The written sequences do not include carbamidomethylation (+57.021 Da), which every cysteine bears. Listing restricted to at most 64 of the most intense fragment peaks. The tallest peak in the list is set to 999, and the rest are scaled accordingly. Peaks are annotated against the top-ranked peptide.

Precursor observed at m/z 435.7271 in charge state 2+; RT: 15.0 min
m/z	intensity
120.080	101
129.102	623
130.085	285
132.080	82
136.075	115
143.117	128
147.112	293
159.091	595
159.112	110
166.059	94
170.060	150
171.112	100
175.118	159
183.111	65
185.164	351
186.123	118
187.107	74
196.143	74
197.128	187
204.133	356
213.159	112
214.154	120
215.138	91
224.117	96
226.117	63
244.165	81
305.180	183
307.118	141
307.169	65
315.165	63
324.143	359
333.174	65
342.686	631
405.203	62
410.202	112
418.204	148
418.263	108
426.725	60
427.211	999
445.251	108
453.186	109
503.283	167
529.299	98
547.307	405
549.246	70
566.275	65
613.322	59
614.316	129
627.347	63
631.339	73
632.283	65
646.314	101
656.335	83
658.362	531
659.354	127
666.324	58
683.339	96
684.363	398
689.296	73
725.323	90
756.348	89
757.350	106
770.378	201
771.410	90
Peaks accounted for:
- y1-H2O+, 129.102
- y1-NH3+, 130.085
- y1+, 147.112
- immonium W, 159.091
- y2-H2O+, 186.123
- y2-NH3+, 187.107
- internal LT-H2O, 197.128
- y2+, 204.133
- internal LT, 215.138
- y3+, 305.180
- b2+, 324.143
- y6++, 342.686
- y4+, 418.263
- prec-NH3++, 427.211
- b3+, 453.186
- y5-H2O+, 529.299
- y5+, 547.307
- b4+, 566.275
- y6+, 684.363
Matches: {"WHELTGK": "99%"}
Formula: C40H59N11O11 | Backbone bonds with an ion: 6 of 6 | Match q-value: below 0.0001 | Protein: Putative deoxyribose-phosphate aldolase (F09E5.3, Q19264) | Organism: Caenorhabditis elegans

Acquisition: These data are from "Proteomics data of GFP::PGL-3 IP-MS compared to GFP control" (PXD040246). The material is from Caenorhabditis elegans. The sample: material: embryos; treatment: heat stress (26 °C); extract: GFP-Trap immunoprecipitation. Digested with trypsin. The peptide ions were fragmented by HCD; the mass spectrometer was Orbitrap Exploris 480.